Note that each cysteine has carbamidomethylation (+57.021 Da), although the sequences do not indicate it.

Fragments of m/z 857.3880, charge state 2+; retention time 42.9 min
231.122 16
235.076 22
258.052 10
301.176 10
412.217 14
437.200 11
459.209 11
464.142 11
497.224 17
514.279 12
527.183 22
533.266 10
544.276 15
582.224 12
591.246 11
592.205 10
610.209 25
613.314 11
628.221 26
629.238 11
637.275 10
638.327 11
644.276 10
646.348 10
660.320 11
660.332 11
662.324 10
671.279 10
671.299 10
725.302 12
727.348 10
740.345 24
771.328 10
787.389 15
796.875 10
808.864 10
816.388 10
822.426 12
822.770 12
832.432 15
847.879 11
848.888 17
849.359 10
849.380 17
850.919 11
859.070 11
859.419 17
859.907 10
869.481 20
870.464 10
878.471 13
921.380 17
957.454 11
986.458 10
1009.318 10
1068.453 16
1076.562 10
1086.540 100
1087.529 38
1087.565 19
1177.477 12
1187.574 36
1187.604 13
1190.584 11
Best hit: SM[Oxidation]YETPSLEQDLER
Assignment confidence: 0.90
Mods: oxidation on M2
Chemical formula: C71H112N18O29S
Theoretical neutral mass: 1712.7563 Da
Precursor mass error: +3.0 ppm
Intensity explained: 27%
Source protein: Angiotensin-converting enzyme (ACE, P12821)
Residues: 827-840
Protein's organism: Homo sapiens
Residues the ladder does not order: S1-M2, Y3-E4, P6-E9, Q10-R14
Labelled peaks: y9 = 1086.540, b5 = 628.221, b5-18 = 610.209, y12^2+ = 740.345, b4 = 527.183, b2 = 235.076, precursor-17^2+ = 848.888, y10 = 1187.604, y5 = 660.332

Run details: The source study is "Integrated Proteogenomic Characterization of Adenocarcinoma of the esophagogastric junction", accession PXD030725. Sample from Homo sapiens. For digestion, trypsin was used. The mass spectrometer used for acquisition was autoflex.